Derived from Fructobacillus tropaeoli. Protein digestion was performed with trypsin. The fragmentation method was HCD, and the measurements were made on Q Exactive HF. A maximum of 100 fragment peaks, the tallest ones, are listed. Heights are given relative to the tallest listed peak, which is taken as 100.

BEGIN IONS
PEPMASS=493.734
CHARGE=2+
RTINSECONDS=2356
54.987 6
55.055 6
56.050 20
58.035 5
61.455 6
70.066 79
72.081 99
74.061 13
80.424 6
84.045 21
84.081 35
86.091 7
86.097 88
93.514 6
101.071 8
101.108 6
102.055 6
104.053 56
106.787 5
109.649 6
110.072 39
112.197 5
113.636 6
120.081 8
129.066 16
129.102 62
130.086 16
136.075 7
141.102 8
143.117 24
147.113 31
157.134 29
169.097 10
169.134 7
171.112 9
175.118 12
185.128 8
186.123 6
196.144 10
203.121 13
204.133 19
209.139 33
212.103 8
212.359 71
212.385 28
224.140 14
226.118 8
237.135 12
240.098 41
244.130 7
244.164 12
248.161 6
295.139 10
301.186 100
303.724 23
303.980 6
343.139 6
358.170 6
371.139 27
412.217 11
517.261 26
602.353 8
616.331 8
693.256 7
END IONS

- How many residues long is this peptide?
  9 residues.

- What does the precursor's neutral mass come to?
  985.453 Da, from (m/z − 1.00728) × 2.

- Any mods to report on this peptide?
  Yes - cyclisation to pyroglutamate on the N-terminus.

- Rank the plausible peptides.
  (-17.03)-QQMVSEPGK
Est. probability: 99%

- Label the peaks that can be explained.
  70.07 = imm. P; 72.08 = imm. V; 84.05 = a1; 84.08 = imm. K-NH3; 101.07 = imm. Q; 101.11 = imm. K; 102.06 = imm. E; 104.05 = imm. M; 129.10 = y1-H2O; 130.09 = y1-NH3; 147.11 = y1; 186.12 = y2-H2O; 204.13 = y2; 212.10 = a2; 240.10 = b2; 301.19 = y3; 343.14 = a3; 371.14 = b3; 412.22 = y4-H2O; 517.26 = y5; 616.33 = y6

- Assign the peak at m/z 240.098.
  The m/z 240.098 peak is b2, meaning the first 2 residues (QQ), charge 1+.

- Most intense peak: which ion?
  What appears at m/z 301.186 is y3, namely the last 3 residues (PGK), charge 1+.

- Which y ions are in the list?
  y1, y2, y3, y5 and y6.

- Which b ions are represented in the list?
  b2 and b3.